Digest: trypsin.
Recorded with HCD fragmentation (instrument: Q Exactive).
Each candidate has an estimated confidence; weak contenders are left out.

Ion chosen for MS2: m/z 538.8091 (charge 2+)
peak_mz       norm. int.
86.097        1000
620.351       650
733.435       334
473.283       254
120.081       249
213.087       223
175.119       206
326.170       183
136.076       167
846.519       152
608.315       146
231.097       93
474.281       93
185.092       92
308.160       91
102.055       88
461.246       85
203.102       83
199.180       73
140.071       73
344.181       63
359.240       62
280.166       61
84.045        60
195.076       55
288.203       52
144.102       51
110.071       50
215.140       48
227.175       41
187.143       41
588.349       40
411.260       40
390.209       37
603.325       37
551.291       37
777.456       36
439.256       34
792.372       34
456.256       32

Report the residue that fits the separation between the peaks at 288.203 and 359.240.
Measured gap 71.037 versus residue mass 71.037: a match to alanine (A).

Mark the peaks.
ion	m/z
y1	175.119
y2	288.203
y3	359.240
y4	473.283
y5	620.351
y6	733.435
y7	846.519
b2	231.097
b3	344.181
y4-NH3	456.256
y5-NH3	603.325
b2-H2O	213.087
b3-H2O	326.170
b4-H2O	439.256
a1	102.055
a2	203.102
internal TL-CO	187.143
internal LL-CO	199.180
internal TL	215.140
internal LL	227.175
Imm-E-H2O	84.045
Imm-L/I	86.097
Imm-F	120.081
y4 M+1	474.281

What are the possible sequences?
ETLLFNALR 99%

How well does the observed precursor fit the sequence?
The calculated m/z is 538.8086, so the error is +1.0 ppm.

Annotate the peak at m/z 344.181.
m/z 344.181 is identified as b3, representing the first 3 residues (ETL), charge 1+.